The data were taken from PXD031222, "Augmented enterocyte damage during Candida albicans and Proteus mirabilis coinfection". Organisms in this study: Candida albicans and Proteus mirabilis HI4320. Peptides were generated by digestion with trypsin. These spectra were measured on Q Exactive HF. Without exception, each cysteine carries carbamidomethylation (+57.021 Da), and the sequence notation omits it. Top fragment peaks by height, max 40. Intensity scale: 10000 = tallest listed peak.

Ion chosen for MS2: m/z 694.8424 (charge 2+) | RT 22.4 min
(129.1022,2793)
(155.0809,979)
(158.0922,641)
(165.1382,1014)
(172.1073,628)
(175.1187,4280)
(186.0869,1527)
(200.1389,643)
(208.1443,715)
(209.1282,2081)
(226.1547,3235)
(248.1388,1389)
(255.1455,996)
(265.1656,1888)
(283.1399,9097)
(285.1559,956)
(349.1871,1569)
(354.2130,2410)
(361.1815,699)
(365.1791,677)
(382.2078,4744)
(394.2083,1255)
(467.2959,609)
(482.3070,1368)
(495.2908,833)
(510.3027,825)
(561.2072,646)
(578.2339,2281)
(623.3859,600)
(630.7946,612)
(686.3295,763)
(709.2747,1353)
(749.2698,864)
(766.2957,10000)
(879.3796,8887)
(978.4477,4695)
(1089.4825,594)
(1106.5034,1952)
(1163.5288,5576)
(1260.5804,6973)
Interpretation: KPGQVIGMGCGER (0.99)
Elemental formula: C56H97N19O18S2
Precursor mass error: +0.1 ppm
Bond coverage: 10 of 12
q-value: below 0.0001
Protein: Glutamate--cysteine ligase (gshA, B4EUV9)
Residues: 386-398
Measured neutral mass: 1387.670 Da
Stretches of unproven order: G9-C10, G11-E12
Marked peaks:
y1	175.1187
y3	361.1815
y5	578.2339
y6	709.2747
y7	766.2957
y8	879.3796
y9	978.4477
y10	1106.5034
y11	1163.5288
y12	1260.5804
y12²⁺	630.7946
b2	226.1547
b5	510.3027
b6	623.3859
y1-NH3	158.0922
y5-NH3	561.2072
y7-NH3	749.2698
y10-NH3	1089.4825
b2-H2O	208.1443
b2-NH3	209.1282
b3-H2O	265.1656
b4-NH3	394.2083
a5	482.3070
precursor-NH3²⁺	686.3295
internal PG	155.0809
internal GQ	186.0869
internal PGQ	283.1399
internal GQV	285.1559
internal PGQV	382.2078
internal PGQVI	495.2908